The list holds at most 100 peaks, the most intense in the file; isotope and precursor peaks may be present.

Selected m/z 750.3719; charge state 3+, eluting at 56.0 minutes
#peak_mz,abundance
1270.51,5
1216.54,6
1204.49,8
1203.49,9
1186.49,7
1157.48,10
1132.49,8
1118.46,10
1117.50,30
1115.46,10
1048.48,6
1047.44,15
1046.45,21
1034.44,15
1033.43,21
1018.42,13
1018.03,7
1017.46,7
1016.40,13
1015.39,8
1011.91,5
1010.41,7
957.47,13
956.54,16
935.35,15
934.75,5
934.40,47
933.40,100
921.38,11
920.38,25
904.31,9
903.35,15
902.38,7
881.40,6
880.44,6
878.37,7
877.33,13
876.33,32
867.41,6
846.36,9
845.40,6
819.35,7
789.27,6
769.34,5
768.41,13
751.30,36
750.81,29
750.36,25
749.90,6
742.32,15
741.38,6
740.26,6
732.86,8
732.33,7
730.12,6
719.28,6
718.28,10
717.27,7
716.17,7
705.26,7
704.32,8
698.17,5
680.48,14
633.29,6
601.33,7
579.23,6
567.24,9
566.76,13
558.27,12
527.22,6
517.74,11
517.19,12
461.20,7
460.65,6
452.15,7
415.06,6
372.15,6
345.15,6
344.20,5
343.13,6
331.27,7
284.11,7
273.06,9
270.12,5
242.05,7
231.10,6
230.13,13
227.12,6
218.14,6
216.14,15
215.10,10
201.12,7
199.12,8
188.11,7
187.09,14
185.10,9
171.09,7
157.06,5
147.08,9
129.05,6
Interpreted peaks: y1 +K (147.08), y2 +A (218.14), y3 +L (331.27), y6 +DEE (704.32), y7 +D (819.35), y8 +G (876.33), y9 +G (933.40), y10 +L (1046.45), y11 +A (1117.50), y12 +V (1216.54), b2 +NT (216.14), b3 +G (273.06), b4 +V (372.15), b9 (920.38), b10 +L (1033.43), b11 +V (1132.49), b11^2 (566.76), b12 +A (1203.49), y1-H2O (129.05), y2-NH3 (201.12), b2-NH3 (199.12), b7-H2O (717.27), b7-NH3 (718.28), b8-H2O (845.40), b8-NH3 (846.36), b9-H2O (902.38), b9-NH3 (903.35), b11-NH3 (1115.46), b12-NH3 (1186.49), b20^2 or b10-NH3 (1016.40), b7-NH3 13C (719.28), y8 13C (877.33), b9-NH3 13C (904.31), b9 13C (921.38), y9 13C (934.40), b10 13C (1034.44), y10 13C (1047.44), y11 13C (1118.46), b12 13C (1204.49)
Ranking:
1. NTGVEYAQGLVALGGDDEELAK - almost certain, 99%
Modified residues: none
Formula: C96H153N25O37
Calculated monoisotopic mass: 2248.0859 Da
Explained intensity: 51%
Bond coverage: 14 of 21
Neutral mass: 2248.094 Da
Order not shown by the fragments: N1-T2, E5-G9, D17-E19

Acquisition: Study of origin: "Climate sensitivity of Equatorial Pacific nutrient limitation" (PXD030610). Proteins were proteolysed with trypsin. Spectrometer: Orbitrap Fusion. Low-resolution MS/MS; allow 0.5 m/z on fragment masses.